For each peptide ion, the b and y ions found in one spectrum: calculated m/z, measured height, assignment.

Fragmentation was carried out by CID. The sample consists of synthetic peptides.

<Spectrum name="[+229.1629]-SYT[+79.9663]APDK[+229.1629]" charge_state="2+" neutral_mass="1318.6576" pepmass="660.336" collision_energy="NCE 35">
<mz>317.202 330.200 376.276 480.266 491.303 502.239 588.355 732.317 944.396 1003.470</mz>
<intensity>600 100 10000 1200 1300 200 7700 1200 2400 100</intensity>
<annotation>"b1" "y4^2" "y1" "b2" "y2" "y6^2" "y3" "b4" "b6" "y6"</annotation>
</Spectrum>

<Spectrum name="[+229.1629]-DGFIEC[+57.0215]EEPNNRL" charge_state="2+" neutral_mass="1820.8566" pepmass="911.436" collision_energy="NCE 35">
<mz>345.197 402.246 549.287 580.754 613.342 662.371 742.384 791.414 845.888 871.427 951.444 1031.458 1080.487 1160.500 1209.530 1273.584 1420.653 1477.674 1534.668</mz>
<intensity>2400 800 2800 100 7998 2400 3101 4099 4700 800 1200 3401 4399 2300 10000 1600 800 4099 300</intensity>
<annotation>"b1" "y3" "b3" "y9^2" "y5" "b4" "y6" "b5" "b12^2" "y7" "b6" "y8" "b7" "y9" "b8" "y10" "y11" "y12" "b11"</annotation>
</Spectrum>

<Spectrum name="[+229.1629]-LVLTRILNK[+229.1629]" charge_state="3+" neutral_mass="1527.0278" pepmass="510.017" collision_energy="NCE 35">
<mz>188.642 302.205 343.254 358.747 376.276 406.781 436.798 442.323 463.323 487.321 490.319 519.865 543.863 555.407 576.887 593.398 603.403 656.454 716.487 812.556 925.640 1038.724</mz>
<intensity>595 238 2739 238 4524 7739 357 3452 1190 1071 10000 595 2739 4761 5356 9404 5835 1548 5000 119 119 119</intensity>
<annotation>"y1^2" "y3^2" "b1" "y4^2" "y1" "b5^2" "y5^2" "b2" "b6^2" "y6^2" "y2" "b7^2" "y7^2" "b3" "b8^2" "y8^2" "y3" "b4" "y4" "b5" "b6" "b7"</annotation>
</Spectrum>

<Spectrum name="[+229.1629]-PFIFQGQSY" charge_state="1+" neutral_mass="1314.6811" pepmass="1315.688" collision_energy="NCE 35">
<mz>397.172 454.193 474.291 582.252 587.375 729.320 734.444 842.404 862.502 919.524 989.473 1047.583 1134.615</mz>
<intensity>100 200 1700 200 3701 200 3101 100 4800 2000 200 6802 10000</intensity>
<annotation>"y3" "y4" "b2" "y5" "b3" "y6" "b4" "y7" "b5" "b6" "y8" "b7" "b8"</annotation>
</Spectrum>

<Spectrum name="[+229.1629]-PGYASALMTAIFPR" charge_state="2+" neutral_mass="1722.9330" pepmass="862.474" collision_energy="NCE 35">
<mz>272.172 384.244 419.240 474.770 532.324 547.308 589.324 603.361 618.345 670.855 699.366 704.409 705.377 776.414 835.449 889.498 948.534 1019.571 1020.539 1106.603 1121.586 1177.640 1192.623 1305.707 1340.703 1397.725 1452.776 1549.829</mz>
<intensity>833 2778 1111 278 833 6665 555 1666 5278 278 555 2778 4443 7222 6665 6387 4167 4167 4443 8887 2778 10000 3333 5278 2500 2500 3057 1111</intensity>
<annotation>"y2" "b2" "y3" "y8^2" "y4" "b3" "y11^2" "y5" "b4" "y12^2" "y13^2" "y6" "b5" "b6" "y7" "b7" "y8" "y9" "b8" "y10" "b9" "y11" "b10" "b11" "y12" "y13" "b12" "b13"</annotation>
</Spectrum>

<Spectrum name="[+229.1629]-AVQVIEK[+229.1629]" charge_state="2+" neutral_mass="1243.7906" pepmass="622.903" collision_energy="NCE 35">
<mz>301.207 359.239 376.276 400.276 423.268 472.803 505.318 528.334 618.402 627.403 717.471 740.487 845.529 869.529 944.598</mz>
<intensity>4800 400 9302 5898 200 300 5000 10000 1801 1600 5498 4800 5801 4099 4299</intensity>
<annotation>"b1" "y4^2" "y1" "b2" "y5^2" "y6^2" "y2" "b3" "y3" "b4" "y4" "b5" "y5" "b6" "y6"</annotation>
</Spectrum>

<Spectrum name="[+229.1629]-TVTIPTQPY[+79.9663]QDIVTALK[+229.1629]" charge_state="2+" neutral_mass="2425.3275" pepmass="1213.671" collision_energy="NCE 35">
<mz>376.276 430.286 489.360 531.334 560.397 644.418 661.445 728.886 741.471 760.513 842.518 843.439 873.597 891.966 948.508 970.577 988.624 1048.566 1067.630 1116.683 1310.660 1359.712 1438.718 1456.765 1553.745 1666.829 1685.871 1765.897 1782.924 1896.008 1937.982 1997.056</mz>
<intensity>800 1200 800 3899 700 7500 1400 200 200 900 900 300 2000 800 100 2900 500 100 100 400 200 600 500 5298 800 600 1700 1801 10000 600 200 600</intensity>
<annotation>"y1" "b2" "y2" "b3" "y3" "b4" "y4" "y10^2" "b5" "y5" "b6" "y12^2" "y6" "y13^2" "y14^2" "b7" "y7" "y16^2" "b8" "y8" "b9" "y9" "b10" "y10" "b11" "b12" "y12" "b13" "y13" "y14" "b15" "y15"</annotation>
</Spectrum>

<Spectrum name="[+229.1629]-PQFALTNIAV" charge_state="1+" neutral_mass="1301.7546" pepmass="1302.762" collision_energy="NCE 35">
<mz>455.282 602.350 673.387 786.471 887.519 1001.562 1114.646 1185.683</mz>
<intensity>700 1300 2300 3000 2500 5801 10000 6001</intensity>
<annotation>"b2" "b3" "b4" "b5" "b6" "b7" "b8" "b9"</annotation>
</Spectrum>

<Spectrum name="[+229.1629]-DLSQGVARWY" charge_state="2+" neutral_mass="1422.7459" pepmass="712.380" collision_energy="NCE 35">
<mz>345.197 368.160 458.281 524.262 528.804 540.285 545.313 595.299 621.843 673.372 694.367 730.393 751.389 829.462 879.447 900.499 966.479 1056.600 1079.563</mz>
<intensity>3899 400 1300 700 9800 200 1100 1100 10000 1801 1600 2000 1400 2900 800 2100 3000 300 5400</intensity>
<annotation>"b1" "y2" "b2" "y3" "b8^2" "y9^2" "b3" "y4" "b9^2" "b4" "y5" "b5" "y6" "b6" "y7" "b7" "y8" "b8" "y9"</annotation>
</Spectrum>

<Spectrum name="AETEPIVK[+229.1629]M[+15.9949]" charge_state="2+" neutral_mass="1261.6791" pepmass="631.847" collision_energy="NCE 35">
<mz>201.087 302.135 368.235 416.762 431.177 481.283 523.311 528.230 531.807 549.324 596.328 622.380 641.314 735.464 740.383 832.516 961.559 1062.607 1097.640</mz>
<intensity>400 500 100 7700 1700 600 4399 100 3000 4099 200 7798 500 500 1801 10000 400 300 700</intensity>
<annotation>"b2" "b3" "y4^2" "y5^2" "b4" "y6^2" "y2" "b5" "y7^2" "b8^2" "y8^2" "y3" "b6" "y4" "b7" "y5" "y6" "y7" "b8"</annotation>
</Spectrum>